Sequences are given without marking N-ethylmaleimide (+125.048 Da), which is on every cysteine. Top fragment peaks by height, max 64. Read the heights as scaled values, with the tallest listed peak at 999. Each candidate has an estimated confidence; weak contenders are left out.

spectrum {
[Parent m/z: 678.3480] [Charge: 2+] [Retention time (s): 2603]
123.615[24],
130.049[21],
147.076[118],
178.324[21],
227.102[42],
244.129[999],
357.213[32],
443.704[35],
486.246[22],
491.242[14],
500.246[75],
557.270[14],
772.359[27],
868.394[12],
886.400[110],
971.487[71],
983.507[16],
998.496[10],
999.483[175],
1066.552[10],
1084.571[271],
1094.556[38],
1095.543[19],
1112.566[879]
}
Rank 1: EREAASGANLLPQ
Certainty: 0.99
Elemental formula: C56H94N18O21
Calculated monoisotopic mass: 1354.6841 Da
Backbone bonds with an ion: 6 of 12
Explained peaks: 244.129 = y2; 1112.566 = b11; 1084.571 = a11; 999.483 = b10; 147.076 = y1; 886.400 = b9; 500.246 = b10 2+; 971.487 = a10; 227.102 = y2-NH3; 1094.556 = b11-H2O; 443.704 = b9 2+; 357.213 = y3; 772.359 = b8; 130.049 = y1-NH3; 1095.543 = b11-NH3; 491.242 = b10-H2O 2+; 557.270 = b5; 868.394 = b9-H2O

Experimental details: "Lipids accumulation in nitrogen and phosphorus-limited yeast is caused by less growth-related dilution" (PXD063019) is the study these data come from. Species in the dataset: Yarrowia lipolytica and Rhodotorula toruloides. Conditions of this sample: strain: IFO0880; material: cells; method: label-free data-dependent acquisition, Orbitrap Fusion Lumos. Proteins were subjected to digestion with trypsin. Which fragmentation method? HCD.